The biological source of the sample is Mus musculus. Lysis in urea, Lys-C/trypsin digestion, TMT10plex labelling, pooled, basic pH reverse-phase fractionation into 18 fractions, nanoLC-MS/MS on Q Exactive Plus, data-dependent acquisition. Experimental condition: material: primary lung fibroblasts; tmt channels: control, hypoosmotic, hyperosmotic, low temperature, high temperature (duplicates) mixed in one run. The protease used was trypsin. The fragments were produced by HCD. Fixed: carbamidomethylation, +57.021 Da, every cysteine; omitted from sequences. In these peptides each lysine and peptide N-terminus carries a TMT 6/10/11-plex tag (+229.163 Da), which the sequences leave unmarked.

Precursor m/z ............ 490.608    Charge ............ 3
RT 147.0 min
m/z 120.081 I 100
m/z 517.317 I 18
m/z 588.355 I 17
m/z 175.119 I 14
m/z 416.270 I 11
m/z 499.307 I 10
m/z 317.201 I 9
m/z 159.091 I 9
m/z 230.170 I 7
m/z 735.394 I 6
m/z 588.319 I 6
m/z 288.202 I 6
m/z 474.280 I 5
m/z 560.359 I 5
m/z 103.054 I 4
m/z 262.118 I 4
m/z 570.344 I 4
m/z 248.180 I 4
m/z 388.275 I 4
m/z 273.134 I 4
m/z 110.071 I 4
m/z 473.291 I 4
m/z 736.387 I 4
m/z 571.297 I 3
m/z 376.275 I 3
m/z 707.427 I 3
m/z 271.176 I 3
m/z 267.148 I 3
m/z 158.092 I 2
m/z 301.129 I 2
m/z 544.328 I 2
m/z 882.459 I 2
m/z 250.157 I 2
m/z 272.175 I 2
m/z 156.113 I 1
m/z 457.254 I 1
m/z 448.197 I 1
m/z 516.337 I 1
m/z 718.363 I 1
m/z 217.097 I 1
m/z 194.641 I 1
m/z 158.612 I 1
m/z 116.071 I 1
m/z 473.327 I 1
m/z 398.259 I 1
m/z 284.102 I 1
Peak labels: y1 +R = 175.12, y2 +L = 288.20, y3 +W = 474.28, y4 +N = 588.32, y5 +F = 735.39, y6 +F = 882.46, b1 +S = 317.20, b2 +V = 416.27, b3 +T = 517.32, b4 +A = 588.36, y1-NH3 = 158.09, y2-NH3 = 271.18, y3-NH3 = 457.25, y4-NH3 = 571.30, y5-NH3 = 718.36, b2-H2O = 398.26, b3-H2O = 499.31, b4-H2O = 570.34, a2 = 388.28, a4 = 560.36, FN internal = 262.12, NW-CO internal = 273.13, NW internal = 301.13, FNW internal = 448.20, F immonium = 120.08, W immonium = 159.09, intact tag = 230.17
Candidates, best first:
* SVTAFFNWLR (0.99)
Mods: only the fixed ones; Theoretical neutral mass: 1468.8030 Da; Explained intensity: 86%; Backbone bonds with an ion: 9 of 9; Source protein: Eukaryotic translation initiation factor 4 gamma 1 (Eif4g1, Q6NZJ6); Protein positions: 1581-1590; Species: Mus musculus